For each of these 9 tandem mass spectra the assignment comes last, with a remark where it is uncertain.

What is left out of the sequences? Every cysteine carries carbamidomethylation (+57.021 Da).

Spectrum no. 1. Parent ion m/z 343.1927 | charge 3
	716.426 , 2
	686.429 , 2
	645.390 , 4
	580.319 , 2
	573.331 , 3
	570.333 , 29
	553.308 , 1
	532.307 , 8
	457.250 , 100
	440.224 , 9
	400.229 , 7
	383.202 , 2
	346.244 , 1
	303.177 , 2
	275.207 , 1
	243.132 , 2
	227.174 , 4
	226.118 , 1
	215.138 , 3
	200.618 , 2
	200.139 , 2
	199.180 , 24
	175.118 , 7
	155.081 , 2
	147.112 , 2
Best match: AASAVLGGPAGR selected as M+1
Chance of being right: 0.30
Alternatives: AASAVGLGPAGR selected as M+1 (prob. 0.20); LTDFGFAKK selected as M+1 (prob. 0.05); anything else (prob. 0.45)
Neutral mass: 1026.556 Da (M+1 peak)
Peak labels, assuming the first: GP internal (155.081) | y1 (175.118) | y4++ (200.618) | GPA internal (226.118) | y3 (303.177) | y4-NH3 (383.202) | y4 (400.229) | y5-NH3 (440.224) | y5 (457.250)

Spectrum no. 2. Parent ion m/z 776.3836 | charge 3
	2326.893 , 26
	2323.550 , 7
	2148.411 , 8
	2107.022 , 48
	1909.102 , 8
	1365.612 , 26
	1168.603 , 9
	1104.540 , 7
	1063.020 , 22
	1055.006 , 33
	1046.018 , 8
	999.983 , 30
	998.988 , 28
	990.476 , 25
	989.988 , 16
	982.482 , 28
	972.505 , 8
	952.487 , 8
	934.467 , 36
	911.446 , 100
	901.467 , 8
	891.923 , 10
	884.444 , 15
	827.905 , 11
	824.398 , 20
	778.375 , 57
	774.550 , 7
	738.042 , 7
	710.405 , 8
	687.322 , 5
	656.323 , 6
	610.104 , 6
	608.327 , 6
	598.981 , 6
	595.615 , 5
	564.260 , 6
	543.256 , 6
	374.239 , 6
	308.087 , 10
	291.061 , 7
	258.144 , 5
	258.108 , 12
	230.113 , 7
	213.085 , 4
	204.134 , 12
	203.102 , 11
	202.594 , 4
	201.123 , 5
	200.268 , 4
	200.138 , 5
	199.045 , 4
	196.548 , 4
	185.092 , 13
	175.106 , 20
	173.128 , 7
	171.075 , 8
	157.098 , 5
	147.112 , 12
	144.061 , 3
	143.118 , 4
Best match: no peptide assigned
Neutral mass: 2326.129 Da

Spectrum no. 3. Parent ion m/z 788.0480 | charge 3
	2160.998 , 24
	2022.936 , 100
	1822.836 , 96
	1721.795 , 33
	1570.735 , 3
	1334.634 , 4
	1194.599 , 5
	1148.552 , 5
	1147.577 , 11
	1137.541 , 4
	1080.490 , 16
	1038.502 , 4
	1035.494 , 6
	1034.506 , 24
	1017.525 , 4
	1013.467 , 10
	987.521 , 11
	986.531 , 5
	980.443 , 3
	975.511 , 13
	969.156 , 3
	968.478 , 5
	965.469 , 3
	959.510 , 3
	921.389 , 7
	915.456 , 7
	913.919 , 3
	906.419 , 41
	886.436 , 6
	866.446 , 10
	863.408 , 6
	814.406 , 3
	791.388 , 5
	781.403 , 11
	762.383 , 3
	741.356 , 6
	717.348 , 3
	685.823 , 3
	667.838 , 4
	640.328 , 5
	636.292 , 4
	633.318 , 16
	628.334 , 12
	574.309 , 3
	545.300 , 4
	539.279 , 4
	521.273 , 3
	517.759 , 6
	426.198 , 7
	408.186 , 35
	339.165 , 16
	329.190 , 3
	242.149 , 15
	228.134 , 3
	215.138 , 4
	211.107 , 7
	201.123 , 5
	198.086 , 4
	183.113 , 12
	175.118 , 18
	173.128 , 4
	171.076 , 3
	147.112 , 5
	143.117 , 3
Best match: no peptide assigned
Neutral mass: 2361.122 Da

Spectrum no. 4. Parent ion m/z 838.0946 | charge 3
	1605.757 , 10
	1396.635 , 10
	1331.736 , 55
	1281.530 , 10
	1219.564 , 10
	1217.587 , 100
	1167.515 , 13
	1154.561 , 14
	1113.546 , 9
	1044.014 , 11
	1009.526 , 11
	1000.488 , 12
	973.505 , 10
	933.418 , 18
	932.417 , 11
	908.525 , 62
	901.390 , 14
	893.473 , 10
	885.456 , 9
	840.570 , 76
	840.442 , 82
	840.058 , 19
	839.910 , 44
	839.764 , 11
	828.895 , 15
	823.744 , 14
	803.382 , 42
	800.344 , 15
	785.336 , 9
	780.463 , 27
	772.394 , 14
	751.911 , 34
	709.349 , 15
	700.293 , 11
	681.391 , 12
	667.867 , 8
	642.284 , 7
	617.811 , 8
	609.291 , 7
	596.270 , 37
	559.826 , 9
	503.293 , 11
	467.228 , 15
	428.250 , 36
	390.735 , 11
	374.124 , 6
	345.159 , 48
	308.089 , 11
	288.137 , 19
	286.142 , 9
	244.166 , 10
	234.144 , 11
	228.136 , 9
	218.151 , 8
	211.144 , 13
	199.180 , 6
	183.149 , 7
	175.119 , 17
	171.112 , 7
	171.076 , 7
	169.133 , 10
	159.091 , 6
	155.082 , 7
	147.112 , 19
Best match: TPK(+14.02)SPVGVQPILNEHTFCAGMSK
Chance of being right: 0.85
Alternatives: anything else (prob. 0.15)
Theoretical neutral mass: 2511.2614 Da
Source protein: Haptoglobin (HP, P00738)
Residues: 323-345
Protein's organism: Homo sapiens
Neutral mass: 2511.262 Da
Residues whose order the peaks leave open: T1-K3, P5-G7, N13-H15, F17-M21
Peak labels: y1 (147.112) | b3++ (171.112) | y2 (234.144) | b8++ (390.735) | b4 (428.250) | b10++ (503.293) | b11++ (559.826) | b7 (681.391) | b8 (780.463) | y7 (800.344) | y8 (901.390) | b9 (908.525) | y11 (1281.530)

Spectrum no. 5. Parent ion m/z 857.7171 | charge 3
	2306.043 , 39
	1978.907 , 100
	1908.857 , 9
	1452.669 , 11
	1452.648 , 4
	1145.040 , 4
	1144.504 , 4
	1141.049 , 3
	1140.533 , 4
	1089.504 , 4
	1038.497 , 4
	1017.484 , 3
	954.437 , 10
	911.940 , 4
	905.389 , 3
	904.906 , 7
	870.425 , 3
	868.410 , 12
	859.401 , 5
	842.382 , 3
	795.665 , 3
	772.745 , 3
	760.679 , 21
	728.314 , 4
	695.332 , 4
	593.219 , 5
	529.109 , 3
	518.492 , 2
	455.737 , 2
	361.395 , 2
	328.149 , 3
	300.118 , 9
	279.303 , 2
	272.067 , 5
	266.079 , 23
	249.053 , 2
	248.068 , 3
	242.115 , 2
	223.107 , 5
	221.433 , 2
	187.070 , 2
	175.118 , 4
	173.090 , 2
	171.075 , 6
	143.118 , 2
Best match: SYSCQVTHEGSTVEK(+14.02)TVAPTECS
Chance of being right: 0.25
Alternatives: SYSCQVTHE(+14.02)GSTVEKTVAPTECS (prob. 0.05); SYSCQVTHEGSTVE(+14.02)KTVAPTECS (prob. 0.05); anything else (prob. 0.65)
Too few site-determining ions to place the modification firmly.
Neutral mass: 2570.129 Da
Peak labels, assuming the first: EG internal (187.070) | a2 (223.107) | y2-H2O (248.068) | y2 (266.079) | PTE internal (328.149) | y5 (593.219) | b16++ (904.906) | b17++ (954.437) | b18 (1978.907) | b21 (2306.043)

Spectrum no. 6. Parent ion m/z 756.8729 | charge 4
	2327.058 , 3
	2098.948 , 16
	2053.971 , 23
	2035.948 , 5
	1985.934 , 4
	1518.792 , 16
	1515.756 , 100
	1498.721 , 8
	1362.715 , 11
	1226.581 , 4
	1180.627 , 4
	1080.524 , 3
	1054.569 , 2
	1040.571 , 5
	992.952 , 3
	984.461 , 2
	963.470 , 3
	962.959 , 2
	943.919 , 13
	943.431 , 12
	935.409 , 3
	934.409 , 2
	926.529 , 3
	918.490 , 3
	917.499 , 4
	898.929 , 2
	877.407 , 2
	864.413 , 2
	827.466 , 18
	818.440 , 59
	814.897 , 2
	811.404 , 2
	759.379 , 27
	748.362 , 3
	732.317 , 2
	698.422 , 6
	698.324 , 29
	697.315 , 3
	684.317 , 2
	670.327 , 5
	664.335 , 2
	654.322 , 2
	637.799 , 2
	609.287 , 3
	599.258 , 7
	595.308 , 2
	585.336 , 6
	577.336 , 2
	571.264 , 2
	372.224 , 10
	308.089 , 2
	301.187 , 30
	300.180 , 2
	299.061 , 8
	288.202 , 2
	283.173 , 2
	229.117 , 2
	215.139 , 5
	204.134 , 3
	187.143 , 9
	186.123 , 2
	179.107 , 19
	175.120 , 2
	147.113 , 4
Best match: KNHKEEMSQ(+0.98)LTGQNSGDVNVEINVAPGK
Chance of being right: 0.50
Alternatives: KN(+0.98)HKEEMSQLTGQNSGDVNVEINVAPGK (prob. 0.20); KNHKEEMSQLTGQN(+0.98)SGDVNVEINVAPGK (prob. 0.10); anything else (prob. 0.20)
Too few site-determining ions to place the modification firmly.
Source protein: Keratin, type I cytoskeletal 9 (KRT9, P35527)
Residues: 290-317
Protein's organism: Homo sapiens
Neutral mass: 3023.462 Da
Peak labels, assuming the first: y1 (147.113) | y2-H2O (186.123) | y2 (204.134) | y3 (301.187) | y4 (372.224) | y6 (585.336) | b12-NH3++ (684.317) | y7 (698.422) | y8 (827.466) | b16-NH3++ (877.407) | y9 (926.529) | b17-H2O++ (934.409) | b17++ (943.431) | b8 (984.461) | b18++ (992.952) | y10 (1040.571) | b10 (1226.581) | b19 (2098.948) | b21 (2327.058)

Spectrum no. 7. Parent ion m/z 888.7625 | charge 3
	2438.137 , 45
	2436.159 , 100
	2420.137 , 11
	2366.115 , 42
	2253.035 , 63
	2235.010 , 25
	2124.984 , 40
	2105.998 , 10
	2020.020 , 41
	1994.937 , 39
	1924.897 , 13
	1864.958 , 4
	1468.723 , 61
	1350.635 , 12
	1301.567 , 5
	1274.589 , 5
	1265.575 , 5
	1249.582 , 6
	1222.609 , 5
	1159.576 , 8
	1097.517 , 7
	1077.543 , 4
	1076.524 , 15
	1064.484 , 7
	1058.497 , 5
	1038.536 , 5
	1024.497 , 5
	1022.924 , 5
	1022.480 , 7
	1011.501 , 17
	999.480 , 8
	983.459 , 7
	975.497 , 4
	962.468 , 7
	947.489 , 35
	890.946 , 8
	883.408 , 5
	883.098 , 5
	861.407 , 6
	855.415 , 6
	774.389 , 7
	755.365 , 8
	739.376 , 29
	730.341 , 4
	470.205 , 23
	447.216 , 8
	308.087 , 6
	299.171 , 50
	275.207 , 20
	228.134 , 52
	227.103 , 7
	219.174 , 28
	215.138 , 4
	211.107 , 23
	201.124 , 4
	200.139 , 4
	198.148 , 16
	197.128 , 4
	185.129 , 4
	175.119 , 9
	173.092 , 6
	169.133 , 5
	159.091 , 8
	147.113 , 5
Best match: VQALEEANNDLEN(+0.98)KIQDWYDKK
Chance of being right: 0.30
Alternatives: VQALEEANN(+0.98)DLENKIQDWYDKK (prob. 0.25); VQALEEANNDLENKIQ(+0.98)DWYDKK (prob. 0.20); VQALEEAN(+0.98)NDLENKIQDWYDKK (prob. 0.10)
Too few site-determining ions to place the modification firmly.
Source protein: Keratin, type I cytoskeletal 9 (KRT9, P35527)
Residues: 171-192
Protein's organism: Homo sapiens
Neutral mass: 2663.266 Da
Peak labels, assuming the first: y1 (147.113) | imm. W (159.091) | a2 (200.139) | b2-NH3 (211.107) | b2 (228.134) | y2 (275.207) | b3 (299.171) | y5 (739.376) | b8 (855.415) | precursor-NH3+++ (883.098) | y8-H2O (1077.543) | y21-NH3++ (1274.589) | y16 (1994.937) | y18-H2O (2235.010) | y18 (2253.035) | y19 (2366.115) | y20-NH3 (2420.137)

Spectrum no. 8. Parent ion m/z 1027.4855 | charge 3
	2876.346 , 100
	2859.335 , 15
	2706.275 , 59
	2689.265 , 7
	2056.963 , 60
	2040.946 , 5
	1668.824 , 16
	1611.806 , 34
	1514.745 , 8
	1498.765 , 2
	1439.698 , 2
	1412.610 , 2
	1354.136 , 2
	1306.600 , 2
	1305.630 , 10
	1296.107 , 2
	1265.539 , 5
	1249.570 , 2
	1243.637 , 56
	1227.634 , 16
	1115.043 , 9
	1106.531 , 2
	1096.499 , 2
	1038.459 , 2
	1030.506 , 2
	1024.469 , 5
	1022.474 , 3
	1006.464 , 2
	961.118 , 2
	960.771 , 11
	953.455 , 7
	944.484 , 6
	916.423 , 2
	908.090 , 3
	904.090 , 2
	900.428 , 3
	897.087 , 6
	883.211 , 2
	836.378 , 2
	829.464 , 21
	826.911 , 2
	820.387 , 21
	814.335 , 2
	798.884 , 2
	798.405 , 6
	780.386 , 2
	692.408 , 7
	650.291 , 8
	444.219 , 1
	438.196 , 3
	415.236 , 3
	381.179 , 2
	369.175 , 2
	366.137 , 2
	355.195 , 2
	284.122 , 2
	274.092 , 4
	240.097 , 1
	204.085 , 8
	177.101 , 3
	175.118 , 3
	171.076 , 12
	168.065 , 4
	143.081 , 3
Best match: GFP(+15.99)GPP(+15.99)GPDGLP(+15.99)GSMGPP(+15.99)GTP(+15.99)SVDHGFLVTR
Chance of being right: 0.30
Alternatives: anything else (prob. 0.70)
Neutral mass: 3079.435 Da
Peak labels: P(+15.99)G-CO internal (143.081) | P(+15.99)G internal (171.076) | y1 (175.118) | a2 (177.101) | PP(+15.99)GT internal (369.175) | y7++ (415.236) | P(+15.99)GPP(+15.99)G internal (438.196) | y6 (692.408) | y7 (829.464) | y17++ (900.428) | y8 (944.484) | b11-H2O (1006.464) | b11 (1024.469) | y11 (1243.637) | y26-H2O++ (1296.107) | b15 (1412.610) | y14 (1514.745) | y15 (1611.806) | y16 (1668.824) | y20 (2056.963) | y27-NH3 (2689.265) | y27 (2706.275) | y29-NH3 (2859.335) | y29 (2876.346)

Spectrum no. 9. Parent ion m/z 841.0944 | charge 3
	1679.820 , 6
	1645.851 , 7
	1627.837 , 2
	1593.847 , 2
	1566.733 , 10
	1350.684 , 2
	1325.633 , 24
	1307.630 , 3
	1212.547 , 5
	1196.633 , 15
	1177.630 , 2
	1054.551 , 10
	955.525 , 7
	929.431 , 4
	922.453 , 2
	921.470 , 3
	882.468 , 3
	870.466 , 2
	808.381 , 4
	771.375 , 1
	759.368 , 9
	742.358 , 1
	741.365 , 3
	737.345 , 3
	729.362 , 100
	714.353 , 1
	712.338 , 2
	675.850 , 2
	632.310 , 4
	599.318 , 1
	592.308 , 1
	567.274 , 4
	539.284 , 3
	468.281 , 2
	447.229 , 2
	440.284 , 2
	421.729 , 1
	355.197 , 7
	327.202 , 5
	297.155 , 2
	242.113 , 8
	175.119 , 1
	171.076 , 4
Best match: GPTGIEGFP(+15.99)GP(+15.99)P(+15.99)GLP(+15.99)GAIIPGQTGNR
Chance of being right: 0.40
Alternatives: anything else (prob. 0.60)
Neutral mass: 2520.261 Da
Peak labels: P(+15.99)G internal (171.076) | y1 (175.119) | P(+15.99)GA internal (242.113) | LP(+15.99)GA internal (355.197) | y8++ (421.729) | y4 (447.229) | P(+15.99)GAII internal (468.281) | P(+15.99)GP(+15.99)P(+15.99)GL internal (567.274) | y6 (632.310) | y7-NH3 (712.338) | y7 (729.362) | b8 (759.368) | b10 (929.431) | y9 (955.525) | y12 (1196.633) | b13 (1212.547) | b14-H2O (1307.630) | b14 (1325.633) | b17 (1566.733) | b18 (1679.820)

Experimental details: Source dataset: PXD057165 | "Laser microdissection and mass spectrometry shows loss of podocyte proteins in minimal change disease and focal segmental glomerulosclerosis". The sample was taken from Homo sapiens. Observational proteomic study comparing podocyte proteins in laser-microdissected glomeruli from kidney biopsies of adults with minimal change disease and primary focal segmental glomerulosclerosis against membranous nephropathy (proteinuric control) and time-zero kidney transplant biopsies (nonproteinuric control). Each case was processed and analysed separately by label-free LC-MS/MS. FFPE kidney sections on PEN slides, deparaffinized; glomeruli laser-microdissected; proteins extracted by heating at 98°C in Tris/zwittergent, reduced with TCEP, alkylated with iodoacetamide, digested with trypsin/LysC; label-free LC-MS/MS on Q Exactive. Digest: trypsin. For these measurements the instrument was Q Exactive.